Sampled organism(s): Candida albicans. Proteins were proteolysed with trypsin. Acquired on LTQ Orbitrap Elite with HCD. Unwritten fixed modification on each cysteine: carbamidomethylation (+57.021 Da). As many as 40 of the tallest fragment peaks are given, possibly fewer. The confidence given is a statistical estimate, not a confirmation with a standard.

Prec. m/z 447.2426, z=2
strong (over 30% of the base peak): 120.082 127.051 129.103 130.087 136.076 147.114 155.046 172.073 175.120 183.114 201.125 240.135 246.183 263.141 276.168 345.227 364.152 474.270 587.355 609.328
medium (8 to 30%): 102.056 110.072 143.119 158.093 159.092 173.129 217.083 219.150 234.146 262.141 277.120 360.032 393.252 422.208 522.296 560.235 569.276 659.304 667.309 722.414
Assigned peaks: 147.114 (y1), 246.183 (y2), 393.252 (y3), 522.296 (y4), 609.328 (y5), 722.414 (y6), 172.073 (b2), 129.103 (y1-H2O), 130.087 (y1-NH3), 155.046 (b2-NH3), 364.152 (internal SEF), 102.056 (imm(E)), 120.082 (imm(F))
Assignment: GNLSEFVK
Confidence: 99%
Calculated monoisotopic mass: 892.4654 Da
Precursor error: +5.8 ppm
Matched intensity: 43%
Bonds covered: 6 of 7
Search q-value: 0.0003